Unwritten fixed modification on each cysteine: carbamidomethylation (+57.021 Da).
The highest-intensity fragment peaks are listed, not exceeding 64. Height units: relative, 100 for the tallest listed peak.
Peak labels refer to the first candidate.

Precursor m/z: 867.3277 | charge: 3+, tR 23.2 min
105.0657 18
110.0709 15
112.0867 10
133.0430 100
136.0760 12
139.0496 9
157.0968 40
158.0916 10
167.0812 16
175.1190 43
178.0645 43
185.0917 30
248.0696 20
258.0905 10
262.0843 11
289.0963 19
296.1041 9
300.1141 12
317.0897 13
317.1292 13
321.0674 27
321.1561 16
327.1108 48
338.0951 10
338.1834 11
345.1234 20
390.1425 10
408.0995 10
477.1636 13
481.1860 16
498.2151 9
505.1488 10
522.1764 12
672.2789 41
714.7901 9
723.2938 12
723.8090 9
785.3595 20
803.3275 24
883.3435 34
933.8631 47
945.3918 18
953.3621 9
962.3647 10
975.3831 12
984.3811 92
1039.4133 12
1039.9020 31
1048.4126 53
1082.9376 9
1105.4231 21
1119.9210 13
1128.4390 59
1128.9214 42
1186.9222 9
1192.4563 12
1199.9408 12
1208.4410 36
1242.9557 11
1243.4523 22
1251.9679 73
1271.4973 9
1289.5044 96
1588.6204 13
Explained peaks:
y1 +R	175.1190
y2 +Y	338.1834
y3 +C	498.2151
y5 +SS	672.2789
y6 +I	785.3595
y7 +C	945.3918
y8 +C	1105.4231
y9 +S	1192.4563
y10 +P	1289.5044
y12++ +CR	803.3275
y13++ +C	883.3435
y14++ +T	933.8631
y15++ +T	984.3811
y16++ +Q	1048.4126
y17++ +C	1128.4390
y18++ +C	1208.4410
y19++ +S	1251.9679
b2 +PS	185.0917
b3 +C	345.1234
b4 +C	505.1488
y1-NH3	158.0916
y2-NH3	321.1561
y3-NH3	481.1860
y10-H2O	1271.4973
y11-NH3++	714.7901
y12-NH3	1588.6204
y15-H2O++	975.3831
y16-H2O++	1039.4133
y16-NH3++	1039.9020
y17-NH3++	1119.9210
y18-NH3++	1199.9408
y19-H2O++	1242.9557
y19-NH3++	1243.4523
b2-H2O	167.0812
b3-H2O	327.1108
a2	157.0968
a3	317.1292
int(SC)	248.0696
int(TC)	262.0843
int(CQ)	289.0963
int(CC)	321.0674
int(CQT)	390.1425
int(SCC)	408.0995
immonium R-NH3	112.0867
immonium C(cam)	133.0430
immonium Y	136.0760
Peptide call: PSCCQTTCCRPSCCISSCYR
Certainty: secure
Mods: only the fixed ones; Molecular formula: C97H158N34O36S7; Theoretical neutral mass: 2598.9623 Da; Matched intensity: 83%

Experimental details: Recorded for this sample: run type: standard. Fragmentation | HCD. The sample consists of synthetic peptides.